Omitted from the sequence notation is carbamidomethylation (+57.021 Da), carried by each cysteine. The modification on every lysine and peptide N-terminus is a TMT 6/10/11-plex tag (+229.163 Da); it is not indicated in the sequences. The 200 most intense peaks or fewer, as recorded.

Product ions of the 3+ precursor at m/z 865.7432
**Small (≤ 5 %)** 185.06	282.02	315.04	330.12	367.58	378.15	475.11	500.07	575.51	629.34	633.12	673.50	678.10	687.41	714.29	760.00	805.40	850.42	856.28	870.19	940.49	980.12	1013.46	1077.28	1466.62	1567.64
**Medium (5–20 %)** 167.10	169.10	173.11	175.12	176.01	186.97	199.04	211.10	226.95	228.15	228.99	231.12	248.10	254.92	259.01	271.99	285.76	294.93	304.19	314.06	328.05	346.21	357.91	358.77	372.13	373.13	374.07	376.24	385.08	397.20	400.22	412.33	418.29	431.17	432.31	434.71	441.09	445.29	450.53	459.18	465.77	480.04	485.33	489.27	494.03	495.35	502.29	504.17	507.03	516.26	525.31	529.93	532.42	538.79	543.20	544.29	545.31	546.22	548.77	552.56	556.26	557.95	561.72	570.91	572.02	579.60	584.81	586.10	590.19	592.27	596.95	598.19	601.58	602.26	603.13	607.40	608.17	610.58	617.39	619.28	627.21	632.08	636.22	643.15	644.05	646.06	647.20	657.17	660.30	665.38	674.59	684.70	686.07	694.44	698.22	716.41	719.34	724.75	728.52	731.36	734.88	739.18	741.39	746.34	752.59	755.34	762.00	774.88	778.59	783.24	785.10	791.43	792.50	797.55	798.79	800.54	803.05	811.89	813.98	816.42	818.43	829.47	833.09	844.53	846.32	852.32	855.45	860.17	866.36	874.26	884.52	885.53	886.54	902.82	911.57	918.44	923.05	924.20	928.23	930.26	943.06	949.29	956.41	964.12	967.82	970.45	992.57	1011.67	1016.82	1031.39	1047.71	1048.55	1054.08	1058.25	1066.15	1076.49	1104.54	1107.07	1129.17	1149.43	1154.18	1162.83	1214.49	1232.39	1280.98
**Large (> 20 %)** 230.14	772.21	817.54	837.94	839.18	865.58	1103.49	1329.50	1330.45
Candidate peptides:
1. S[Phospho]IHSFM[Oxidation]THPEFAIEEELPR (80%)
2. SIHS[Phospho]FM[Oxidation]THPEFAIEEELPR (20%)
From protein: Plasma membrane calcium-transporting ATPase 4 (ATP2B4, P23634) | Observed mass: 2594.208 Da
Matched peaks (best match): 1329.50 -> y11 | 1330.45 -> y11 isotope | 1103.49 -> y9 | 772.21 -> y6 | 643.15 -> y5 | 956.41 -> y8 | 1232.39 -> y10 | 833.09 -> precursor-H3PO4^3 | 967.82 -> b14-H2O^2 | 465.77 -> b6-H3PO4^2 | 1104.54 -> y9 isotope | 385.08 -> y3 | 724.75 -> y12-H2O^2 | 930.26 -> b6-H3PO4 | 441.09 -> b5^2 | 1214.49 -> y10-H2O | 636.22 -> b4-H3PO4 | 552.56 -> y9^2 | 584.81 -> b8-H3PO4^2 | 271.99 -> y2 | 647.20 -> b3 | 644.05 -> y5 isotope | 1031.39 -> b7-H3PO4 | 783.24 -> b5-H3PO4 | 1567.64 -> y13 | 1466.62 -> y12

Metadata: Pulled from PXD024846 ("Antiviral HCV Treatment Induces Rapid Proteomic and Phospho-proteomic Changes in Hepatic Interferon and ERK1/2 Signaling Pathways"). The sample comes from Homo sapiens. The sample: material: liver biopsy; clinical group: chronic hepatitis C virus infection; treatment: before and after direct-acting antiviral therapy mixed in TMT plex. These spectra were measured on Orbitrap Fusion. The fragment scans are low resolution (about ±0.5 m/z).